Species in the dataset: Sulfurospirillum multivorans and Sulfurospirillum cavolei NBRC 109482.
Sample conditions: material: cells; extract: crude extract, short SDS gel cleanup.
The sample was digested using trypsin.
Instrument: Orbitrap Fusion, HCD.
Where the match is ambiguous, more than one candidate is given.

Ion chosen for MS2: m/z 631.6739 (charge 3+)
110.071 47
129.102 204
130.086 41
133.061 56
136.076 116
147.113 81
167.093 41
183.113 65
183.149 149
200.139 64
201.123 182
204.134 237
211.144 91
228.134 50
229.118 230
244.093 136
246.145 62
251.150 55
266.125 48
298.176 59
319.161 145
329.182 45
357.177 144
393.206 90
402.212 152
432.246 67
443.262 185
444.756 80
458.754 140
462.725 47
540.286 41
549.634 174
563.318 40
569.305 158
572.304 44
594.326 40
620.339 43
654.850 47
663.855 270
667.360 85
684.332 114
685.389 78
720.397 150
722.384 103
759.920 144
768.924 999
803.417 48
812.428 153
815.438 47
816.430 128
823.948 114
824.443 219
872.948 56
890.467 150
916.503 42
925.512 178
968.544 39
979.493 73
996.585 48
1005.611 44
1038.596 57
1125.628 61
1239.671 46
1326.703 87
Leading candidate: IDQPLSNSIIKDHLDGK
ID confidence: 99%
Alternative assignments: none close
Modifications: none
Molecular formula: C82H137N23O28
Matched intensity: 69%
Observed mass: 1892.000 Da
Assignments:
  768.924 y(14)²⁺
  663.855 y(12)²⁺
  204.134 y(2)
  229.118 b(2)
  824.443 y(15)-NH3²⁺
  129.102 y(1)-H2O
  201.123 a(2)
  925.512 y(8)
  569.305 y(5)
  812.428 y(7)
  890.467 y(16)²⁺
  720.397 y(13)²⁺
  183.149 internal-PL-CO
  319.161 y(3)
  759.920 y(14)-H2O²⁺
  357.177 b(3)
  244.093 internal-DQ
  823.948 y(15)-H2O²⁺
  684.332 y(6)
  722.384 b(13)-H2O²⁺
  211.144 internal-PL
  1326.703 y(12)
  147.113 y(1)
  432.246 y(4)
  1125.628 y(10)
  298.176 internal-PLS
  1038.596 y(9)
  654.850 y(12)-H2O²⁺
  110.071 imm. H
  1239.671 y(11)
  329.182 a(3)
  620.339 y(11)²⁺
  130.086 y(1)-NH3
  563.318 y(10)²⁺
Likely also present: HIIHTSNLYMIEPQAK (3+, m/z 632.33): b(2) 251.150, y(4) 443.262, y(5) 572.304, y(6) 685.389, b(7) 803.417, y(7) 816.430, b(8) 916.503, y(8) 979.493